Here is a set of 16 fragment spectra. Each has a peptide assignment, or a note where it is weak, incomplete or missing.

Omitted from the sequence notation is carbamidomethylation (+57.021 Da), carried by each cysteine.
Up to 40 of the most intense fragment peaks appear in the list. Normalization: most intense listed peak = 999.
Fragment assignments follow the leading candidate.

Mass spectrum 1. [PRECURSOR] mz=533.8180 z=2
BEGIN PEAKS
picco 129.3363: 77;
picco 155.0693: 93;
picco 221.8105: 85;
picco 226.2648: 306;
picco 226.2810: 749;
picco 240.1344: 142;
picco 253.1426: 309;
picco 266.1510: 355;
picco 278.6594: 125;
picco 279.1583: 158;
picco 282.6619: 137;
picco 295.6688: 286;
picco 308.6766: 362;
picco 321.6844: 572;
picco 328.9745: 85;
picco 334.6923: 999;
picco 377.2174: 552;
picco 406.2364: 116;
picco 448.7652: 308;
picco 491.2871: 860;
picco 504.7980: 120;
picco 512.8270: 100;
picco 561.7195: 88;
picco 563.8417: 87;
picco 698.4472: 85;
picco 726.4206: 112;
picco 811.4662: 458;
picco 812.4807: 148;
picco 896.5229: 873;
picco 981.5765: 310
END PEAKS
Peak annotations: nothing assigned
Shortlist: no peptide assigned
Observed mass: 1065.621 Da

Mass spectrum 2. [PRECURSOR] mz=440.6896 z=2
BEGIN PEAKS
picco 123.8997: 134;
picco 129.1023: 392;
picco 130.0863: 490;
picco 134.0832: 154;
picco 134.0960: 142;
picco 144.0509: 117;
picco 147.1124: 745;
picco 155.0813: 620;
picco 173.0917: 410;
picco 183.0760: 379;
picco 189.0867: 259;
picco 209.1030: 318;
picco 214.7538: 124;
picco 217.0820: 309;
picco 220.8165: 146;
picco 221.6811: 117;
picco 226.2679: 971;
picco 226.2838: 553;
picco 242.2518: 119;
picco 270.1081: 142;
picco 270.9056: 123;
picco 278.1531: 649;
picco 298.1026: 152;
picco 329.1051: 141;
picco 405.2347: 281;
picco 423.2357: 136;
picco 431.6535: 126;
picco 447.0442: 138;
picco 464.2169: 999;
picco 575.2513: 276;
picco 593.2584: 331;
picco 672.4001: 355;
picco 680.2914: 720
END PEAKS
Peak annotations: 147.11 -> y1 +K, 278.15 -> y2 +M, 464.22 -> y4 +GE, 593.26 -> y5 +E, 680.29 -> y6 +S, 129.10 -> y1-H2O, 130.09 -> y1-NH3, 575.25 -> y5-H2O, 183.08 -> b2-H2O, 270.11 -> b3-H2O, 173.09 -> a2, 189.09 -> internal SE-CO, 217.08 -> internal SE
Shortlist:
1. EASEGEMK | 95%
PTMs: none | Precursor error: +0.3 ppm | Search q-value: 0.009 | Observed mass: 879.365 Da

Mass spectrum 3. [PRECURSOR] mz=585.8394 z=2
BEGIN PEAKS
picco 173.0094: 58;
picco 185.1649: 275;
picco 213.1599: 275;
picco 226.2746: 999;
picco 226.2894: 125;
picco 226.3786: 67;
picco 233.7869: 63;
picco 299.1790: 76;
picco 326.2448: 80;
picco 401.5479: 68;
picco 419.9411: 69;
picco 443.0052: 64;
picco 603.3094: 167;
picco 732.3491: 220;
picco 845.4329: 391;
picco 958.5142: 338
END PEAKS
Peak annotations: 845.43 -> y8, 958.51 -> y9 +L, 213.16 -> b2 +VI, 326.24 -> b3 +L, 185.16 -> a2
Shortlist:
1. VILGINPSAMR | 40%
Observed mass: 1169.664 Da

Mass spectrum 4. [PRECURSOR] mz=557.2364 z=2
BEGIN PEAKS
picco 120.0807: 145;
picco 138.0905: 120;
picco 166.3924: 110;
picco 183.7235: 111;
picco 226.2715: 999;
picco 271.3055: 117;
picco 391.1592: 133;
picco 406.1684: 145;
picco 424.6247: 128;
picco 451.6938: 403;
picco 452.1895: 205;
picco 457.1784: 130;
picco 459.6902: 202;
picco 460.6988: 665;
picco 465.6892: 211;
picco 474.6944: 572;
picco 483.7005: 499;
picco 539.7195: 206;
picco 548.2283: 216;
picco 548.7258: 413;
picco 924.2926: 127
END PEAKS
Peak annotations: nothing assigned
Shortlist: unidentified
Observed mass: 1112.458 Da

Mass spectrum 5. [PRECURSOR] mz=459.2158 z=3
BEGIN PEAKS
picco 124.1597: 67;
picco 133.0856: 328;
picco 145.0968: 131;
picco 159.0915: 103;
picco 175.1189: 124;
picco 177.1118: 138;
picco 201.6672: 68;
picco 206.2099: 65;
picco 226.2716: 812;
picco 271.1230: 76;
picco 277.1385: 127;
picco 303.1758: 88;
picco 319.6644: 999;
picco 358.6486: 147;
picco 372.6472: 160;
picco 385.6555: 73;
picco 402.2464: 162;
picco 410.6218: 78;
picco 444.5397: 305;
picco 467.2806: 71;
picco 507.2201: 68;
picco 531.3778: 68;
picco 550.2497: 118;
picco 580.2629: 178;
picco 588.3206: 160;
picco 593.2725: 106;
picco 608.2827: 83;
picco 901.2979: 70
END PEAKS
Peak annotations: nothing assigned
Shortlist: unassigned
Observed mass: 1374.626 Da

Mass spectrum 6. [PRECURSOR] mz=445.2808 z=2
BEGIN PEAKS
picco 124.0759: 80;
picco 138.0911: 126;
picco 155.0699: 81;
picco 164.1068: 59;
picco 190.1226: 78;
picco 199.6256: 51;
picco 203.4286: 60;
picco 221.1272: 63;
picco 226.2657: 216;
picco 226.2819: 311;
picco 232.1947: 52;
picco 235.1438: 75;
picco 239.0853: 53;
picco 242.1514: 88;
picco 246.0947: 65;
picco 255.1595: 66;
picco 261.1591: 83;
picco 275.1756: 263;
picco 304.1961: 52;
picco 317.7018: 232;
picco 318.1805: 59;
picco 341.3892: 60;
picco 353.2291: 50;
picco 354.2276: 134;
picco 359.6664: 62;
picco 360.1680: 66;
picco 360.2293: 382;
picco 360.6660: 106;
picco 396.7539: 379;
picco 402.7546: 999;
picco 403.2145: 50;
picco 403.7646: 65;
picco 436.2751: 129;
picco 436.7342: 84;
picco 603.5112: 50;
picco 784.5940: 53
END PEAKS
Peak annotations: nothing assigned
Shortlist: unassigned
Observed mass: 888.547 Da

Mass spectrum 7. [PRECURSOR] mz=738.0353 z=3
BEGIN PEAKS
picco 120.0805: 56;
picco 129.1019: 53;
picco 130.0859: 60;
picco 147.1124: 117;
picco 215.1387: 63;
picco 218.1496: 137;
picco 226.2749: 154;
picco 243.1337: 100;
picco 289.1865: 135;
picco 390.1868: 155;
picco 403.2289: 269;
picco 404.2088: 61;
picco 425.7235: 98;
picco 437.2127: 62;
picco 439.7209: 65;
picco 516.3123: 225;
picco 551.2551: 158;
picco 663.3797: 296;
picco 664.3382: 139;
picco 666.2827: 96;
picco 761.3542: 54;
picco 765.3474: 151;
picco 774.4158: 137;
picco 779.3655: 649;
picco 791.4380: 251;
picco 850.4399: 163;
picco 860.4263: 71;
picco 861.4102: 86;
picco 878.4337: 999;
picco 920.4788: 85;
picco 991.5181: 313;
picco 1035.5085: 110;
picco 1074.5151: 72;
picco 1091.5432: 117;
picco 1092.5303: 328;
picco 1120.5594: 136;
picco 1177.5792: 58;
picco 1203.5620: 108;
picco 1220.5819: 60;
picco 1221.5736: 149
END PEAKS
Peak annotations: nothing assigned
Shortlist: no peptide assigned
Observed mass: 2211.084 Da

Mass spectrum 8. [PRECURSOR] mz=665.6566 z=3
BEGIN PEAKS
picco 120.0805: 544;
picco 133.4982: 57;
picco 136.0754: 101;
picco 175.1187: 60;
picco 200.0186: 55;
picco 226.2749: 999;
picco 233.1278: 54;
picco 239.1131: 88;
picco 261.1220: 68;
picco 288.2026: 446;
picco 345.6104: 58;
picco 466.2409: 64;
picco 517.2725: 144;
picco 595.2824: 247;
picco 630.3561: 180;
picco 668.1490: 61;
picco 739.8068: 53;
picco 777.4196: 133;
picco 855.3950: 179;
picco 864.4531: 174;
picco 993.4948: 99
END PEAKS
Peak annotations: nothing assigned
Shortlist: unknown
Observed mass: 1993.948 Da

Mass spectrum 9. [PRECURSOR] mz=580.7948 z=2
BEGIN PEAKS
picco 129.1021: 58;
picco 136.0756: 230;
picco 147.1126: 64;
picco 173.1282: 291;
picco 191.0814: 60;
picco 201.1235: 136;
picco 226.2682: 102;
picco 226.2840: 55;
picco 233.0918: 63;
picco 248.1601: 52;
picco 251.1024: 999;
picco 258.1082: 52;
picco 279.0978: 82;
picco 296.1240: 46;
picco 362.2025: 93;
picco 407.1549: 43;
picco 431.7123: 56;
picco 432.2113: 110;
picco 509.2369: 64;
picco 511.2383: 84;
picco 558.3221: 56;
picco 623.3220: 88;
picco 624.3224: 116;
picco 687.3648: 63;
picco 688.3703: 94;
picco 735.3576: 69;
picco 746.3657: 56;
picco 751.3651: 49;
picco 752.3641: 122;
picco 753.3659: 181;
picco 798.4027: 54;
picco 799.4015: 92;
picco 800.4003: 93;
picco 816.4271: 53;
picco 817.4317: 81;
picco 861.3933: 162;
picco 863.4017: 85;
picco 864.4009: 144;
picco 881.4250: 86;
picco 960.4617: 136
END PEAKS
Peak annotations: 147.11 -> y1 +K, 746.37 -> y6, 861.39 -> y7 +D, 960.46 -> y8 +V, 201.12 -> b2 +SL, 129.10 -> y1-H2O, 173.13 -> a2
Shortlist:
1. SLVDEQENVK | 85%
PTMs: none | Precursor error: +2.6 ppm | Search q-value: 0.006 | Observed mass: 1159.575 Da

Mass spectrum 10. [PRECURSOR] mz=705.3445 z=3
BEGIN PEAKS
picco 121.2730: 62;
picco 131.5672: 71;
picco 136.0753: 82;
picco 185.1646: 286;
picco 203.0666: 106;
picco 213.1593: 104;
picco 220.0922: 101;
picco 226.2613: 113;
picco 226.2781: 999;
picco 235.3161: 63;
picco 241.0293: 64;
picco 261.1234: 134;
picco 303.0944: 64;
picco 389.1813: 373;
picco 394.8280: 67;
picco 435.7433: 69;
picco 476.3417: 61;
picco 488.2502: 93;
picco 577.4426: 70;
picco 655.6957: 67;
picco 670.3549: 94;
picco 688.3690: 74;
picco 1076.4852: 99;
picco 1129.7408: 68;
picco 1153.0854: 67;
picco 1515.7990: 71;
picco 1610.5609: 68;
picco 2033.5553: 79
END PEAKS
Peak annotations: nothing assigned
Shortlist: no reliable match
Observed mass: 2113.012 Da

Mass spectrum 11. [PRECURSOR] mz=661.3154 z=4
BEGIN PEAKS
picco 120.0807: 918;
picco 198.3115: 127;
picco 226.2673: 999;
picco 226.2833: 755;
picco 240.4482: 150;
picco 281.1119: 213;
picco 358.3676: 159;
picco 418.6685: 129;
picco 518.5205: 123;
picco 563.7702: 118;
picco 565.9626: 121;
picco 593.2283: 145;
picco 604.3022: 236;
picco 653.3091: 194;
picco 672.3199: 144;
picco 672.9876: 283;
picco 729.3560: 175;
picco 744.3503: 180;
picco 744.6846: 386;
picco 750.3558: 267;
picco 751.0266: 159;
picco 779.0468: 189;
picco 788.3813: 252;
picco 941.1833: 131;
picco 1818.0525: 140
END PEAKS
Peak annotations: nothing assigned
Shortlist: not identified
Observed mass: 2641.232 Da

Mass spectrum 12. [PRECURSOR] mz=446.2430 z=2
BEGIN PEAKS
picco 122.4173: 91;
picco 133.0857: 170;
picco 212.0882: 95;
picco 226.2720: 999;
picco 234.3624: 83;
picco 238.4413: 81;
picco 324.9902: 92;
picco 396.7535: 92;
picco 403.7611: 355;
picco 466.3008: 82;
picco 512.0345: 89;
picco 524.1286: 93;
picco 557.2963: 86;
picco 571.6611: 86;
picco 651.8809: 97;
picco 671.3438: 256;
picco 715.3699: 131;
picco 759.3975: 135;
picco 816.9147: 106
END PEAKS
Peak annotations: nothing assigned
Shortlist: not identified
Observed mass: 890.471 Da

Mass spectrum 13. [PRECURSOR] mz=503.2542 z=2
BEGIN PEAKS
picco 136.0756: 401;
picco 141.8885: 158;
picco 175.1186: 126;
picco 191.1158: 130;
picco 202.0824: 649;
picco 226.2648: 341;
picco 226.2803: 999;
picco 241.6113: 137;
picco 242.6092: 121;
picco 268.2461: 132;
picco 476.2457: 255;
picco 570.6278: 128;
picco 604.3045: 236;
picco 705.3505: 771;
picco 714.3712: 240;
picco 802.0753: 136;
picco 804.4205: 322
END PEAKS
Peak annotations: 175.12 -> y1 +R, 476.25 -> y4 +DSV, 604.30 -> y5 +Q, 705.35 -> y6 +T, 804.42 -> y7 +V, 202.08 -> b2 +SN
Shortlist:
1. SNVTQDSVR | 90%
PTMs: none | Precursor error: +5.1 ppm | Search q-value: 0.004 | Observed mass: 1004.494 Da

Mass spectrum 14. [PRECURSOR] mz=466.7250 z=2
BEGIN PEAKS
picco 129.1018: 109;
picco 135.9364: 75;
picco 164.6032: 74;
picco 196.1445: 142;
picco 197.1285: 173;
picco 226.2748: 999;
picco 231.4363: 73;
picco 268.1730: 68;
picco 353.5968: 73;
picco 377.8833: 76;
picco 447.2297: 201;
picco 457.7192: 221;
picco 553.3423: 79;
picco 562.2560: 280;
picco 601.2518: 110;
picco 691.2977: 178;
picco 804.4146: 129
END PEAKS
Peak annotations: 447.23 -> y4, 562.26 -> y5 +D, 691.30 -> y6 +E, 457.72 -> precursor-H2O^2+
Shortlist:
1. QLEDASNR | 90%
PTMs: none | Precursor error: -0.5 ppm | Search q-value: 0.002 | Observed mass: 931.435 Da

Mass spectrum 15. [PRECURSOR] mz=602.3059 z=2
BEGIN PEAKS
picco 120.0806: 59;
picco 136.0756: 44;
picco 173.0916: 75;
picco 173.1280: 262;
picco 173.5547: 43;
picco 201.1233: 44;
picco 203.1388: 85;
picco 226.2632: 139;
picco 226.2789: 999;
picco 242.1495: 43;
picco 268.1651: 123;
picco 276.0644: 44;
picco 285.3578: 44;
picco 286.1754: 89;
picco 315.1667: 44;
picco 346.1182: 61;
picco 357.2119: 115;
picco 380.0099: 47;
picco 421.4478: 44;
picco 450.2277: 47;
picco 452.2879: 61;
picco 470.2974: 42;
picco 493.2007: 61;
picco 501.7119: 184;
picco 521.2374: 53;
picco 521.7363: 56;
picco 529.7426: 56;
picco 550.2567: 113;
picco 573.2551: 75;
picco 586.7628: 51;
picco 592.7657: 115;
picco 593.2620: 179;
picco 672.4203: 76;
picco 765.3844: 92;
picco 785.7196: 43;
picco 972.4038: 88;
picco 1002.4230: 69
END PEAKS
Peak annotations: 203.14 -> y2 +LA, 173.09 -> b2 +AT, 286.18 -> b3 +I, 357.21 -> b4 +A, 470.30 -> b5 +I, 268.17 -> b3-H2O, 452.29 -> b5-H2O
Shortlist:
1. ATIAIADCGQLA | 90%
PTMs: only the fixed ones | Precursor error: +0.6 ppm | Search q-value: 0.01 | Observed mass: 1202.597 Da

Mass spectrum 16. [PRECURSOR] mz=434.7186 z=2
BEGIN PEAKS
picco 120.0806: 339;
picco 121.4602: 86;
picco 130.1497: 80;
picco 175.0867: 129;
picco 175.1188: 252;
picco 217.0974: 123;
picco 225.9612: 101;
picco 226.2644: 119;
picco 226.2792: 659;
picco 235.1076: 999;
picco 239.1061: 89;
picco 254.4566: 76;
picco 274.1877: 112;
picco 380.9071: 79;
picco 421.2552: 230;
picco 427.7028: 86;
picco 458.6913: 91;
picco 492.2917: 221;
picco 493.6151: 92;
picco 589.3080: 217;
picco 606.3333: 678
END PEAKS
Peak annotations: 175.12 -> y1 +R, 274.19 -> y2 +V, 421.26 -> y3 +F, 492.29 -> y4 +A, 606.33 -> y5 +N, 589.31 -> y5-NH3, 235.11 -> a2, 120.08 -> Imm-F
Shortlist:
1. DFNAFVR | 95%
PTMs: none | Precursor error: -1.4 ppm | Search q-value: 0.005 | Observed mass: 867.423 Da

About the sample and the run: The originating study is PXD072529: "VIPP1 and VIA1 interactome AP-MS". Species in the dataset: Synechocystis sp. PCC 6803 and Chlamydomonas reinhardtii. Digestion enzyme: trypsin. How were the ions fragmented? By HCD.